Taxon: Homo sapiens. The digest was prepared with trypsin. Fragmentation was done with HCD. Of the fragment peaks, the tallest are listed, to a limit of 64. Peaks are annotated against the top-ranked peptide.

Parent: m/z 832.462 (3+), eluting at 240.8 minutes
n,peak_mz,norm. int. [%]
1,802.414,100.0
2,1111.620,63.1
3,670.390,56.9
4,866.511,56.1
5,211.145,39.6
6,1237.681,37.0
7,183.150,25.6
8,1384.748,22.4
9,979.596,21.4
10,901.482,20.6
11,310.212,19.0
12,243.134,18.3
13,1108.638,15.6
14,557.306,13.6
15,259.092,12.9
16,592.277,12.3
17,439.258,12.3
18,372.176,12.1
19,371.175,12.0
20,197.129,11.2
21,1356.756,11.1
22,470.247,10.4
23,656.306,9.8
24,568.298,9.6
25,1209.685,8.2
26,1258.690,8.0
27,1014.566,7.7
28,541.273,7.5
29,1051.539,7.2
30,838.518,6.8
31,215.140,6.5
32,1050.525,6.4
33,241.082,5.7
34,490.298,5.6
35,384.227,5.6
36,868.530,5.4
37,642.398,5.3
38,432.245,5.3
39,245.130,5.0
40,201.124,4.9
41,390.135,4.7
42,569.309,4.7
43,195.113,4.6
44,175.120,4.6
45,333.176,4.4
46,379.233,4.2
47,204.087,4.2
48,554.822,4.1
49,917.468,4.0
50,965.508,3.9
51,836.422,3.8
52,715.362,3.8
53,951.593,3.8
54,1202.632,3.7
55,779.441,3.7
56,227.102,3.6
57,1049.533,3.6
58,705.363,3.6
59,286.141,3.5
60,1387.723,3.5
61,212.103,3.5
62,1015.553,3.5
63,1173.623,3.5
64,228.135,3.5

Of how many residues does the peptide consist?
It contains 22 residues.

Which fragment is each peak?
333.176 -> y3 +ADK; 432.245 -> y4 +V; 592.277 -> y5 +C[Carbamidomethyl]; 705.363 -> y6 +I; 802.414 -> y7 +P; 901.482 -> y8 +V; 1014.566 -> y9 +L; 1111.620 -> y10 +P; 1258.690 -> y11 +F; 1387.723 -> y12 +E; 557.306 -> b5; 670.390 -> b6 +I; 384.227 -> b7++ +P; 866.511 -> b8 +V; 979.596 -> b9 +L; 490.298 -> b9++; 1108.638 -> b10 +E; 554.822 -> b10++; 1237.681 -> b11 +E; 1384.748 -> b12 +F; 642.398 -> a6; 838.518 -> a8; 1209.685 -> a11; 1356.756 -> a12; 183.150 -> IP-CO internal; 197.129 -> PV internal; 211.145 -> IP internal; 215.140 -> EI-CO internal; 241.082 -> EE-H2O internal; 243.134 -> EI internal; 245.130 -> FP internal; 259.092 -> EE internal; 286.141 -> VAD internal; 310.212 -> IPV internal; 371.175 -> PIC[Carbamidomethyl] internal; 372.176 -> LEE internal; 439.258 -> EIPV internal; 470.247 -> VPIC[Carbamidomethyl] internal; 568.298 -> PVLEE internal; 656.306 -> PIC[Carbamidomethyl]VAD internal; 715.362 -> PVLEEF internal

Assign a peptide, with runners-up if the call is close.
#1 RLASEIPVLEEFPLVPIC[Carbamidomethyl]VADK (confident, 99%)

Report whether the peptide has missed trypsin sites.
1 skipped, after R1.

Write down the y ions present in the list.
y3, y4, y5, y6, y7, y8, y9, y10, y11 and y12.